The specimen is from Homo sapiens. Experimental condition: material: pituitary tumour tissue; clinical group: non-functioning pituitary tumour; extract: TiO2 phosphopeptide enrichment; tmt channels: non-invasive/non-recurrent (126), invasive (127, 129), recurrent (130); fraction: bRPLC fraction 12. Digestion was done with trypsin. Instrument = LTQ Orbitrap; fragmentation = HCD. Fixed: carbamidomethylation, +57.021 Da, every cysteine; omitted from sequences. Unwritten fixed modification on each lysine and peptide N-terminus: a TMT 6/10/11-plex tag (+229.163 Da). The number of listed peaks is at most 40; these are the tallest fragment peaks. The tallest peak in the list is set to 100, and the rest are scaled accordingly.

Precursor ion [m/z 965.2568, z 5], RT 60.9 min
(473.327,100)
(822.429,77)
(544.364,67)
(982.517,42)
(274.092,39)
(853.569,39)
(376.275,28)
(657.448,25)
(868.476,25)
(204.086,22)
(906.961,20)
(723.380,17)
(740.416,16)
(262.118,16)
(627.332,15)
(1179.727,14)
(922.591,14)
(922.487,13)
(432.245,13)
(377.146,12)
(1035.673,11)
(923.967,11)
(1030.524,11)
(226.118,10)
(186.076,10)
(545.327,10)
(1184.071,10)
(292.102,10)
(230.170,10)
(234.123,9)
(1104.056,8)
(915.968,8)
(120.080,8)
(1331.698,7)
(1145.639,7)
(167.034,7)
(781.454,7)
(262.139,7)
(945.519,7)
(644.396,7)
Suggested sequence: no reliable match